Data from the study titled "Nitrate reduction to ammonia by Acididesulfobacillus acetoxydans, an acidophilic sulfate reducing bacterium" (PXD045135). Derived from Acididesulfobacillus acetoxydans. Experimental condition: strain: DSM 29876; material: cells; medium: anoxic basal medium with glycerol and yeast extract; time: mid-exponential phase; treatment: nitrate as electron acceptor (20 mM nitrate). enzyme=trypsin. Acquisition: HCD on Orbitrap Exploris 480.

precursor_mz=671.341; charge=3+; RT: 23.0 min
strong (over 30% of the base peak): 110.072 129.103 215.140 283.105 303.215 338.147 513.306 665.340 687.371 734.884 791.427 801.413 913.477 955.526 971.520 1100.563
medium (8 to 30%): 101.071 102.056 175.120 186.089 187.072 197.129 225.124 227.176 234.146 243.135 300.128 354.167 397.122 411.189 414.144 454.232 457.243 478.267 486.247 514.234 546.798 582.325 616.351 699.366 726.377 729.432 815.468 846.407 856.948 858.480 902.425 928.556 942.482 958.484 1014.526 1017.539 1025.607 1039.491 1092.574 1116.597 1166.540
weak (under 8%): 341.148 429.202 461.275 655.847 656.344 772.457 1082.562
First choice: QGNMLASAFHPELTPDKR
Match confidence: 99%
Modified residues: none | Molecular formula: C87H138N26O27S | Calculated monoisotopic mass: 2010.9945 Da | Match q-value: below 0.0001 | From protein: Pyridoxal 5'-phosphate synthase subunit PdxT (pdxT, A0A8S0XUY0) | Precursor neutral mass: 2011.001 Da
Ions assigned: 175.120 is y1; 303.215 is y2; 616.351 is y5; 729.432 is y6; 858.480 is y7; 955.526 is y8; 478.267 is y8++; 1092.574 is y9; 546.798 is y9++; 655.847 is y11++; 699.366 is y12++; 734.884 is y13++; 791.427 is y14++; 856.948 is y15++; 942.482 is y17++; 186.089 is b2; 300.128 is b3; 726.377 is y13-NH3++; 283.105 is b3-NH3; 414.144 is b4-NH3; 902.425 is b9-H2O; 1039.491 is b10-H2O; 846.407 is b16-H2O++; 101.071 is a1; 665.340 is precursor-H2O+++; 197.129 is int LT-H2O; 215.140 is int LT; 102.056 is imm E; 110.072 is imm H; 656.344 is y11++ 13C
Probably mixed in: ELEGLNPENLKS, charge 2, m/z 671.85; its peaks: 234.146 is y2; 243.135 is b2; 429.202 is b4; 461.275 is y4; 687.371 is y6; 801.413 is y7; 971.520 is y9; 1100.563 is y10